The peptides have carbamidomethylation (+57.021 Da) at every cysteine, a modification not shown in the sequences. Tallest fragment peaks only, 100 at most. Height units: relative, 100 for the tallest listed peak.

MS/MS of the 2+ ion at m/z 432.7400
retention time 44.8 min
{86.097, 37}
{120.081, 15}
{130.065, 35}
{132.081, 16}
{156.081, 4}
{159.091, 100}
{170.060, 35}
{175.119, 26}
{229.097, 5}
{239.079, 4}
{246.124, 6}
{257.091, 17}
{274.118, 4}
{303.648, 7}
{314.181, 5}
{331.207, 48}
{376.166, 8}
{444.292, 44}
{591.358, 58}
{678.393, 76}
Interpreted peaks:
Imm-L/I: 86.097
Imm-F: 120.081
Imm-W: 159.091
y1: 175.119
a2: 246.124
b2: 274.118
y3-NH3: 314.181
y3: 331.207
y4: 444.292
y5: 591.358
y6: 678.393
Rank 1: WSFIGVR 99%
Modified residues: none
Explained intensity: 76%
Bond coverage: 5 of 6
Protein match: Anthranilate synthase component 1 (trpE, A0A9R0NUE7)
Protein positions: 73-79
Taxon: Amycolatopsis mediterranei
Measured neutral mass: 863.465 Da
Stretches of unproven order: G5-V6

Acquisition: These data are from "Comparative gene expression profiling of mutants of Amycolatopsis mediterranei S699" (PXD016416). Sample source (organism): Amycolatopsis mediterranei S699. Experimental condition: material: cells. Enzyme: trypsin. Acquisition instrument: Q Exactive.